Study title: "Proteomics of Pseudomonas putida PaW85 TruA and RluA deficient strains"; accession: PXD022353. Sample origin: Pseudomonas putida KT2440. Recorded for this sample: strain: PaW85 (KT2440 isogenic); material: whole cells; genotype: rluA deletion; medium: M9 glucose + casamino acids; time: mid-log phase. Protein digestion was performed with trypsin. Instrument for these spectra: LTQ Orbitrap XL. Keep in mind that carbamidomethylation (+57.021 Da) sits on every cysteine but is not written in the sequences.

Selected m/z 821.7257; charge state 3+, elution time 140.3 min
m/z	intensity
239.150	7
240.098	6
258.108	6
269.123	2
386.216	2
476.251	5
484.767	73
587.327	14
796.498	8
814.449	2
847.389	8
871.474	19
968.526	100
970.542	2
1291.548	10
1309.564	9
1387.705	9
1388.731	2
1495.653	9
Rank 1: EQIADIHENSDGWPGNINQVAR
Match probability: 0.90
Lower-ranked matches: none close
PTMs: none
Molecular formula: C104H159N33O37
Monoisotopic mass: 2462.1575 Da
Share of listed intensity explained: 87%
Bond coverage: 6 of 21
Protein's organism: Pseudomonas putida
Neutral mass: 2462.155 Da
Peak annotations: b2-H2O (240.098), b2 (258.108), internal PGN (269.123), y9-NH3++ (476.251), y9++ (484.767), y5 (587.327), y7 (814.449), y8 (871.474), y9 (968.526), b12-H2O (1291.548), b12 (1309.564), b13 (1495.653)